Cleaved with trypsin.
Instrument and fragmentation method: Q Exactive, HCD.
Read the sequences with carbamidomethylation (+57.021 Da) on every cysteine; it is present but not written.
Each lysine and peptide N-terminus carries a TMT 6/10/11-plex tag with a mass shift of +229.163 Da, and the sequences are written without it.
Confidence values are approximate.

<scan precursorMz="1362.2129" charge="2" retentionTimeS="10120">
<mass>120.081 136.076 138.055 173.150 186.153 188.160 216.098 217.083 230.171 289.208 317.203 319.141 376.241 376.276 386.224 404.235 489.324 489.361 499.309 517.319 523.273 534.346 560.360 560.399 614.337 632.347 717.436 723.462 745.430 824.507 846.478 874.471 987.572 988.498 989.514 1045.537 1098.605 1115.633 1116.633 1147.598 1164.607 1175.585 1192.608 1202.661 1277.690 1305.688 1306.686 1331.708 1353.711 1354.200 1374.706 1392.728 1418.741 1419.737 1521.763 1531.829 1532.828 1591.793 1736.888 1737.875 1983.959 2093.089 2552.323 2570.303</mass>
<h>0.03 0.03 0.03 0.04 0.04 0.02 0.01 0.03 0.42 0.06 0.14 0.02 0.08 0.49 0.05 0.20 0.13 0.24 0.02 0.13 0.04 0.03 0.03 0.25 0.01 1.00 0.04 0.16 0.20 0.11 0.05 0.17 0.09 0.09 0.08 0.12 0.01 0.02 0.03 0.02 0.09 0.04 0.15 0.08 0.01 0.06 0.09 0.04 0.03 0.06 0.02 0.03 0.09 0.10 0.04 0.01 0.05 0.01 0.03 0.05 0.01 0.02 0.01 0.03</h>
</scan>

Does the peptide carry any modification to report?
None to report.

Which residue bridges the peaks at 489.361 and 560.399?
gap=71.038; residue=alanine (A); residue mass=71.037

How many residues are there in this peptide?
Residue count: 20.

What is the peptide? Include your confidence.
SSIDIENGFISESQYTYALK (99%)

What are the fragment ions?
120.08 = immonium F, 136.08 = immonium Y, 216.10 = int SQ, 217.08 = int SE, 230.17 = whole tag, 289.21 = a1, 317.20 = b1, 319.14 = int NGF, 376.24 = a2, 376.28 = y1, 386.22 = b2-H2O, 404.24 = b2, 489.32 = a3, 489.36 = y2, 499.31 = b3-H2O, 517.32 = b3, 560.40 = y3, 614.34 = b4-H2O, 632.35 = b4, 717.44 = a5, 723.46 = y4, 745.43 = b5, 824.51 = y5, 846.48 = a6, 874.47 = b6, 987.57 = y6, 1045.54 = b8, 1098.61 = y7-NH3, 1115.63 = y7, 1164.61 = a9, 1175.59 = b9-NH3, 1192.61 = b9, 1202.66 = y8, 1277.69 = a10, 1305.69 = b10, 1331.71 = y9, 1353.71 = precursor-NH3++, 1374.71 = b11-H2O, 1392.73 = b11, 1418.74 = y10, 1419.74 = y10 M+1, 1521.76 = b12, 1531.83 = y11, 1983.96 = b16-NH3

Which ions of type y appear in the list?
y1, y2, y3, y4, y5, y6, y7, y8, y9, y10 and y11.

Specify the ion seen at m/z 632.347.
The peak at m/z 632.347 comes from b4, that is, the first 4 residues (SSID), charge 1+.

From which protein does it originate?
Complement factor H (CFH, P08603), residues 451 to 470.